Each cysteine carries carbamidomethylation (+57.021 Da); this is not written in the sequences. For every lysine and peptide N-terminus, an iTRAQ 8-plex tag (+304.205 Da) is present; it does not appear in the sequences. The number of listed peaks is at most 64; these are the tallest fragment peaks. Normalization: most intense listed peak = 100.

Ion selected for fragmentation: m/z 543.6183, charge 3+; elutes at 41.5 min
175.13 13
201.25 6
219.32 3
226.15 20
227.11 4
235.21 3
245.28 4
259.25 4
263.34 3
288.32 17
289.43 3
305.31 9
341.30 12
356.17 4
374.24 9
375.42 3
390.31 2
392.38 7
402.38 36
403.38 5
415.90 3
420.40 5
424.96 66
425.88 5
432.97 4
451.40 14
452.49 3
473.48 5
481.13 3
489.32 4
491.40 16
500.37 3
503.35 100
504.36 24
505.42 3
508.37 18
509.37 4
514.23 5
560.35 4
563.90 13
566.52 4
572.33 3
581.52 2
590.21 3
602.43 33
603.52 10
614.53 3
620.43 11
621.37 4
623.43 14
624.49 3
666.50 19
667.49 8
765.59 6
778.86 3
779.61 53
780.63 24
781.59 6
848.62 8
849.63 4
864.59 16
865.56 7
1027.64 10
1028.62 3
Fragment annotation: y4+ 503.35 | y3+ 402.38 | y5+ 602.43 | y4+ isotope 504.36 | y2+ 288.32 | b5+ 864.59 | b2+ 491.40 | y1+ 175.13 | b7++ 563.90 | b3+ 620.43 | b6+ 1027.64 | y5+ isotope 603.52 | b1+ 392.38 | b5+ isotope 865.56 | y6+ 765.59 | y3+ isotope 403.38 | b3+ isotope 621.37 | b8++ 614.53 | b6+ isotope 1028.62
Plausible peptides:
* SVEEDYVTNIR | 99%
Molecular formula: C63[13C]7H113N18[15N]O25
Calculated mass: 1627.8360 Da
Matched intensity: 46%
Cleavages seen: 9 of 10
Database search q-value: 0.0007
Source protein: DnaJ homolog subfamily B member 14 (Dnajb14, A6HW09)
Position in protein: 317-327
Measured neutral mass: 1627.833 Da

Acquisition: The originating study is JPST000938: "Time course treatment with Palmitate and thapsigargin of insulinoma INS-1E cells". Organism of origin: Rattus rattus. Conditions of this sample: material: INS-1E insulinoma cells; strain: INS-1E. Cleaved with trypsin. The fragmentation method was CID, and the measurements were made on LTQ Orbitrap Velos. MS2 resolution: low (0.5 m/z tolerance).